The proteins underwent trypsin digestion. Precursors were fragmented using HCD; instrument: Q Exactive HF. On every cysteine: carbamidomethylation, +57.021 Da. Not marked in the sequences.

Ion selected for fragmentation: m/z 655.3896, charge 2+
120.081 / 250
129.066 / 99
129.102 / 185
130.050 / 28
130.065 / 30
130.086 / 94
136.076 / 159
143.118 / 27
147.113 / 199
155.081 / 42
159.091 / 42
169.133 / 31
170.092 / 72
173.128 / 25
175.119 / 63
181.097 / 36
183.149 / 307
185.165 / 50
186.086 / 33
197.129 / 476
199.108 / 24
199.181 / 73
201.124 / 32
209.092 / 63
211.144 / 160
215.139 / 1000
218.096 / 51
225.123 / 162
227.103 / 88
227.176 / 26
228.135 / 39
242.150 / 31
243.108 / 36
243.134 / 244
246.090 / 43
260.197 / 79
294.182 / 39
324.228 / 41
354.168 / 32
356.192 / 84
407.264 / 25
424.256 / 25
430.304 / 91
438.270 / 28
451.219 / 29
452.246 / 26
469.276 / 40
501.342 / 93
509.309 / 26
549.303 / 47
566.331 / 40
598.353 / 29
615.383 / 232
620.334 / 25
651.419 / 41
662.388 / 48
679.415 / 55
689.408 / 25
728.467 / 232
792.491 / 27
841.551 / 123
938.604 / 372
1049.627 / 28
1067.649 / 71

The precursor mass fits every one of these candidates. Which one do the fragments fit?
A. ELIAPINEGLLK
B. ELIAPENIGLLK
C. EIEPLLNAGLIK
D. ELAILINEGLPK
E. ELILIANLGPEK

Choice C (EIEPLLNAGLIK).

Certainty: confident
Annotated peaks:
m/z 129.07: AG internal
m/z 129.10: y1-H2O
m/z 130.09: y1-NH3
m/z 147.11: y1
m/z 183.15: PL-CO internal
m/z 186.09: NA internal
m/z 199.11: EP-CO internal
m/z 199.18: LL-CO internal
m/z 209.09: EP-H2O internal
m/z 211.14: PL internal
m/z 215.14: a2
m/z 225.12: b2-H2O
m/z 227.10: EP internal
m/z 227.18: LL internal
m/z 228.14: LN internal
m/z 242.15: AGL internal
m/z 243.11: NAG internal
m/z 243.13: b2
m/z 260.20: y2
m/z 324.23: PLL internal
m/z 354.17: b3-H2O
m/z 356.19: LNAG internal
m/z 430.30: y4
m/z 438.27: PLLN internal
m/z 451.22: b4-H2O
m/z 501.34: y5
m/z 509.31: PLLNA internal
m/z 566.33: PLLNAG internal
m/z 598.35: y6-NH3
m/z 615.38: y6
m/z 728.47: y7
m/z 841.55: y8
m/z 938.60: y9
m/z 1049.63: y10-H2O
m/z 1067.65: y10